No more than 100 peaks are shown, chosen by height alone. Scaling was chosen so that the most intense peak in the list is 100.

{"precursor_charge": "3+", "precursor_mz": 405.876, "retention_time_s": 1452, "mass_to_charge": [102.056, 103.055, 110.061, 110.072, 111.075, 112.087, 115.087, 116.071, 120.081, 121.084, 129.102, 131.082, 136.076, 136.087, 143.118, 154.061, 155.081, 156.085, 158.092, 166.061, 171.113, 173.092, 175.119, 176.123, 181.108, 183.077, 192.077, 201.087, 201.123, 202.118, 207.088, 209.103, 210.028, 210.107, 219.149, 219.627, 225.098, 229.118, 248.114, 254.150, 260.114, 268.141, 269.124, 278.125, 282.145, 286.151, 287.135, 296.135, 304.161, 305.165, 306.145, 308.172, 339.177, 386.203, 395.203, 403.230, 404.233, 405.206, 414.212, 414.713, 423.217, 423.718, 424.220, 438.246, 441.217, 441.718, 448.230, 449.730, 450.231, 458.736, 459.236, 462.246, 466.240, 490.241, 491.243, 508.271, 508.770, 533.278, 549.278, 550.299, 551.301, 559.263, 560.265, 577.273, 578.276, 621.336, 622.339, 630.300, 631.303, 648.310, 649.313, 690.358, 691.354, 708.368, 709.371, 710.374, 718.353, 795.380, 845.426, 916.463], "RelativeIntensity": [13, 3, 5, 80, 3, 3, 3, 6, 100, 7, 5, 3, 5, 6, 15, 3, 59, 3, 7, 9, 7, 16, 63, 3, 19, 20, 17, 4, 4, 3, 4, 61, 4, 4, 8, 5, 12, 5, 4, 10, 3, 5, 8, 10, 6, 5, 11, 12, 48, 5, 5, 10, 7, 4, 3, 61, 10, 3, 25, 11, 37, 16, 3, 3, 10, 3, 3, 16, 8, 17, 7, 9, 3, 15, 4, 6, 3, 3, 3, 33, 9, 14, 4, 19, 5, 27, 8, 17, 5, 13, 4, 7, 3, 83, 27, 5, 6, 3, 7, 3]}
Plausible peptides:
1. EAVAHSAFVER (99%)
Elemental formula: C53H82N16O17
Theoretical neutral mass: 1214.6044 Da
Share of listed intensity explained: 80%
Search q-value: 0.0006
Observed mass: 1214.606 Da
Ion assignments:
102.056 → a1
110.072 → imm. H
111.075 → imm. H 13C
112.087 → imm. R-NH3
120.081 → imm. F
121.084 → imm. F 13C
143.118 → AV-CO internal
158.092 → y1-NH3
171.113 → AV internal
173.092 → a2
175.119 → y1
176.123 → y1 13C
181.108 → AH-CO internal
183.077 → b2-H2O
201.087 → b2
201.123 → VE-CO internal
202.118 → y3++
207.088 → HS-H2O internal
209.103 → AH internal
210.107 → AH internal 13C
225.098 → HS internal
229.118 → VE internal
278.125 → AHS-H2O internal
282.145 → b3-H2O
286.151 → y2-H2O
287.135 → y2-NH3
296.135 → AHS internal
304.161 → y2
305.165 → y2 13C
306.145 → SAF internal
308.172 → VAH internal
386.203 → y3-NH3
395.203 → VAHS internal
403.230 → y3
404.233 → y3 13C
414.212 → y7-H2O++
414.713 → y7-H2O++ 13C
423.217 → y7++
423.718 → y7++ 13C
424.220 → y7++ 13C2
449.730 → y8-H2O++
450.231 → y8-H2O++ 13C
458.736 → y8++
459.236 → y8++ 13C
490.241 → b5-H2O
491.243 → b5-H2O 13C
508.271 → y9++
508.770 → y9++ 13C
550.299 → y4
551.301 → y4 13C
577.273 → b6-H2O
578.276 → b6-H2O 13C
621.336 → y5
622.339 → y5 13C
648.310 → b7-H2O
649.313 → b7-H2O 13C
690.358 → y6-H2O
708.368 → y6
709.371 → y6 13C
710.374 → y6 13C2
795.380 → b8-H2O
845.426 → y7
916.463 → y8

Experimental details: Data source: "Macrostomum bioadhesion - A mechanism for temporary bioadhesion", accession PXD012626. The specimen is from Macrostomum lignano. The study identifies the proteins behind temporary adhesion in the flatworm Macrostomum lignano. Adhesive footprints from intact and tail-amputated worms, deglycosylated tail tissue, and lectin PNA pull-downs with blocked-lectin controls were analysed by LC-MS/MS after digestion with different proteases. Recorded for this sample: strain: DV1. Proteolysis was carried out with trypsin. Precursors were fragmented using HCD; instrument: Q Exactive.